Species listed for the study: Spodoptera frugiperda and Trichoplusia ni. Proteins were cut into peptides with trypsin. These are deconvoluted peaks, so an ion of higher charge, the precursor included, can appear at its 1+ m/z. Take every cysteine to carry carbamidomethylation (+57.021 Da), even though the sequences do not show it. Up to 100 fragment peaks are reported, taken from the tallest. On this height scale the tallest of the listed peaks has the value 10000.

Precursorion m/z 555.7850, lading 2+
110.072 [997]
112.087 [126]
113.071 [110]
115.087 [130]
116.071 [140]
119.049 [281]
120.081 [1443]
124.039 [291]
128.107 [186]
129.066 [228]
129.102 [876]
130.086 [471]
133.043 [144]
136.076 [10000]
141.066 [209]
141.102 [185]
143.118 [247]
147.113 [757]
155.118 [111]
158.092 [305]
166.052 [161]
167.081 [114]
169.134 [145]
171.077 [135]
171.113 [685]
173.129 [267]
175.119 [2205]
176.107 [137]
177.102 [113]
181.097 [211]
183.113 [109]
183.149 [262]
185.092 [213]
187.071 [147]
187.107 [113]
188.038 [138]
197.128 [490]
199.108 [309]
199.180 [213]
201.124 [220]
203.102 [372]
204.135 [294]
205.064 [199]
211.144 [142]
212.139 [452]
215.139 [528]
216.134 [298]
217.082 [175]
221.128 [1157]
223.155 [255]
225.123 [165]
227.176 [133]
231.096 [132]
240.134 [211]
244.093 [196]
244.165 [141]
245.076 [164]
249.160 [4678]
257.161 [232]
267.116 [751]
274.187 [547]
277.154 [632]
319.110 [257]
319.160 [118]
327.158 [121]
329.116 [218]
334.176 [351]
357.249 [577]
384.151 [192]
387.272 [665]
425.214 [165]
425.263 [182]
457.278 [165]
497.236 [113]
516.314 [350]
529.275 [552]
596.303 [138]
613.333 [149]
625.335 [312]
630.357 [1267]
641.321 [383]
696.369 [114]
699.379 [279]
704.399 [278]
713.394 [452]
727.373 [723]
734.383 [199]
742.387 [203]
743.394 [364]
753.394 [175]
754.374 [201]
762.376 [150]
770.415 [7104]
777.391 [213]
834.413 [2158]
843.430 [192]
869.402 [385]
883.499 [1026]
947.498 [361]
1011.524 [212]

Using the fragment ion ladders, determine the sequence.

The precursor is at m/z 555.7850, its charge is 2+, and its neutral mass is 1109.555 Da.

From the C-terminus, the y series, with water plus one proton (19.018) as its origin:
y1 175.119: +156.101 = R
y2 274.187: +99.068 = V
y3 387.272: +113.085 = L/I
y4 516.314: +129.042 = E
y5 630.357: +114.043 = N
y6 777.391: +147.034 = M(+15.99)
y7 834.413: +57.022 = G
y8 947.498: +113.085 = L/I
Last y ion to MH+: 163.06 = Y

From a start of one proton (1.007), the b ions read from the N-terminal end:
b2 277.154: +276.147 = perhaps L/I + Y (order unknown)
b3 334.176: +57.022 = G

The peptide YLGM[Oxidation]NEIVR is the match, with a theoretical mass of 1109.554 Da. Telling L from I takes more than these masses.

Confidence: confident, 99%
Fragment ions:
- y1 +R, 175.119
- y2 +V, 274.187
- y3 +I, 387.272
- y4 +E, 516.314
- y5 +N, 630.357
- y6 +M[Oxidation], 777.391
- y7 +G, 834.413
- y8 +L, 947.498
- b2 +YL, 277.154
- b3 +G, 334.176
- y1-NH3, 158.092
- y2-NH3, 257.161
- y5-NH3, 613.333
- y6-CH4SO, 713.394
- y7-CH4SO, 770.415
- y8-CH4SO, 883.499
- a2, 249.160
- internal-LG-CO, 143.118
- internal-LG, 171.113
- internal-GM[Oxidation], 205.064
- internal-NE, 244.093
- internal-GM[Oxidation]N, 319.110
- immonium R-NH3, 112.087
- immonium Y, 136.076